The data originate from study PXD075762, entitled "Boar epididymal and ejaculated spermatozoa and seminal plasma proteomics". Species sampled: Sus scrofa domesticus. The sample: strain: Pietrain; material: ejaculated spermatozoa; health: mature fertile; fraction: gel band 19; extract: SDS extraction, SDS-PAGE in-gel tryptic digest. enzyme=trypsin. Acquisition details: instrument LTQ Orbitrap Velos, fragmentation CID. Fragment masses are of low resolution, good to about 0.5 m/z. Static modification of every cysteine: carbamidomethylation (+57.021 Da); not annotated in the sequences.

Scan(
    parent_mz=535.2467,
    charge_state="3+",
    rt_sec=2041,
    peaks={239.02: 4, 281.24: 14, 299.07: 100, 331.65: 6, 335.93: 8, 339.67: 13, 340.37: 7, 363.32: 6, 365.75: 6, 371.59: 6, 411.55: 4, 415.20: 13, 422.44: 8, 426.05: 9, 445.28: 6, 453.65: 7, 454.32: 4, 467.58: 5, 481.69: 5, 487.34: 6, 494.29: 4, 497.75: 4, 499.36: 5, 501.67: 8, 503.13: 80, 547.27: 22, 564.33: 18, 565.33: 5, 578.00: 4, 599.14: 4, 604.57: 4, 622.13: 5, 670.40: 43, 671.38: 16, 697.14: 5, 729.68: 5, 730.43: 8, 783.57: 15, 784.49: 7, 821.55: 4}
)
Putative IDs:
* KSYANPCIFCSEK (99%)
PTMs: only the fixed ones
Formula: C69H106N18O22S2
Matched intensity: 28%
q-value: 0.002
Marked peaks:
363.32  y3
670.40  y5
783.57  y6
578.00  y9²⁺
564.33  b5
821.55  b7
547.27  b5-NH3
565.33  b5 isotope
671.38  y5 isotope
784.49  y6 isotope